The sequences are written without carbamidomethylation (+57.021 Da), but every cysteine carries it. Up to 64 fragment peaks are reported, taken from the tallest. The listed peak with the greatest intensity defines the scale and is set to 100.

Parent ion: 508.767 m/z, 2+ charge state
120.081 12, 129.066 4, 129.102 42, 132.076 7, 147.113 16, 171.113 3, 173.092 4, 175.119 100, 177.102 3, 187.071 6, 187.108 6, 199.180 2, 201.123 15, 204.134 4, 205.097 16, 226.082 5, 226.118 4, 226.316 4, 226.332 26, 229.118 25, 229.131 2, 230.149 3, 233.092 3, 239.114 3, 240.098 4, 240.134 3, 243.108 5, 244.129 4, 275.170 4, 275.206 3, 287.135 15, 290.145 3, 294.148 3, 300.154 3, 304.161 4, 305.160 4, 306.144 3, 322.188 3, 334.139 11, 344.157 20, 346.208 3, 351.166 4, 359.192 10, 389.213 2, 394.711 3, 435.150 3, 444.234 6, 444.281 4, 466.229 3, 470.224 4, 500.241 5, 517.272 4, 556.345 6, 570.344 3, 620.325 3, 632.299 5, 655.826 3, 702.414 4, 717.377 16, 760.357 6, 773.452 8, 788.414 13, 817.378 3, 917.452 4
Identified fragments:
m/z 147.113: y1 +K
m/z 620.325: y5
m/z 717.377: y6 +P
m/z 359.192: y6++
m/z 788.414: y7 +A
m/z 394.711: y7++
m/z 917.452: y8 +E
m/z 229.118: b2 +VE
m/z 300.154: b3 +A
m/z 129.102: y1-H2O
m/z 230.149: y2-H2O
m/z 201.123: a2
m/z 470.224: internal PEDK
Possible sequences:
#1 VEAPEDKTK (prob. 99%)
Mods: none
Monoisotopic mass: 1015.5186 Da
Share of listed intensity explained: 30%
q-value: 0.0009
Protein match: Heat shock 70 kDa protein 4L (Hspa4l, F7F2F3)
Position in protein: 972-980
Measured neutral mass: 1015.519 Da
Residues whose order the peaks leave open: E5-T8
Probably mixed in: QQQDQVDR, 2+, precursor 508.74. Ions: y1 175.119, y2 290.145, y3 389.213, y4 517.272, y5 632.299, y6 760.357

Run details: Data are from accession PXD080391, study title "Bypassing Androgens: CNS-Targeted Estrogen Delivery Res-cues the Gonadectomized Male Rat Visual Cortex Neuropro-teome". Origin (species): Rattus norvegicus. The study asks how androgen deprivation by orchiectomy changes the visual cortex proteome of male Brown Norway rats. It also tests whether brain-targeted estradiol delivery from DHED prodrug eye drops reverses these changes. The discovery comparison is intact (naive) versus orchiectomized rats, n=5 each; a second set compares orchiectomized rats given DHED or vehicle eye drops for 21 days. Experimental condition: strain: Brown Norway; material: visual cortex. The proteins had been digested by trypsin. Instrument | Orbitrap Exploris 480.